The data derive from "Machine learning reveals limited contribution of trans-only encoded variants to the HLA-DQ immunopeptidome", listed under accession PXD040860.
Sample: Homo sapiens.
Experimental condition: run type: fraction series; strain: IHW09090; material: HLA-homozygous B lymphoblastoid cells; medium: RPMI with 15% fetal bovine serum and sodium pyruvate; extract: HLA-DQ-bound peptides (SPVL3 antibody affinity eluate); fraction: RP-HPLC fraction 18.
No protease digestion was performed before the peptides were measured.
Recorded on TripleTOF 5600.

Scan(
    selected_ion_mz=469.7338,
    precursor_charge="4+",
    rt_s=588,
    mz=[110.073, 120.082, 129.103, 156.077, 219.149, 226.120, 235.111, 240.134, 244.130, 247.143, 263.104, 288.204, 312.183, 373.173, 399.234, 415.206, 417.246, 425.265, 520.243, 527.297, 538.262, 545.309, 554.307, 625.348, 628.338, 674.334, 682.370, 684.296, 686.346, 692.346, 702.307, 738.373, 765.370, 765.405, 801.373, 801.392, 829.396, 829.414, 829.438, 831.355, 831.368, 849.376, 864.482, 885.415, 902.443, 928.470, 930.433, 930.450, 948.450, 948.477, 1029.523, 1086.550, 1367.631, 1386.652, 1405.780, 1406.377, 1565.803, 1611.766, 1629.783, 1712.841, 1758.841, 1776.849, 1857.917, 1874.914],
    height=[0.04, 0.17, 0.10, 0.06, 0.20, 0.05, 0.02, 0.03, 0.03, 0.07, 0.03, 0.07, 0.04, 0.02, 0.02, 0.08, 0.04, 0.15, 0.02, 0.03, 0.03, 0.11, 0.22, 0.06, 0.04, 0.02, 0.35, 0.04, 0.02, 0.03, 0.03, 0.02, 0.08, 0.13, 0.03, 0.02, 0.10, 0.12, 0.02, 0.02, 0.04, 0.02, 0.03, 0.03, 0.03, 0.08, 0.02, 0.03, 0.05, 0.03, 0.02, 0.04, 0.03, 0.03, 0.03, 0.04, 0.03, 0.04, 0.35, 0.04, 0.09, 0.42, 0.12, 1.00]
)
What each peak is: 1776.849 (y16), 682.370 (y6), 1629.783 (y15), 554.307 (y4), 219.149 (a2), 120.082 (F immonium), 425.265 (y3), 765.405 (y7-CH4SO), 829.396 (y7), 1758.841 (y16-H2O), 928.470 (y8), 415.206 (y7^2), 247.143 (b2), 156.077 (y1), 625.348 (y5), 948.450 (b9), 312.183 (y2), 1611.766 (y15-H2O), 110.073 (H immonium), 1712.841 (y16-CH4SO), 1086.550 (y10), 244.130 (internal DK), 263.104 (internal FD), 1386.652 (y13), 1029.523 (y9), 235.111 (internal FD-CO), 520.243 (internal FDKE), 930.433 (b9-H2O), 373.173 (internal DKE)
First choice: VFDKEGNGTVM[Oxidation]GAEIRH
Chance of being right: 50%
Other possibilities: VFDKEGNGTVM[Oxidation]GAELRH 50%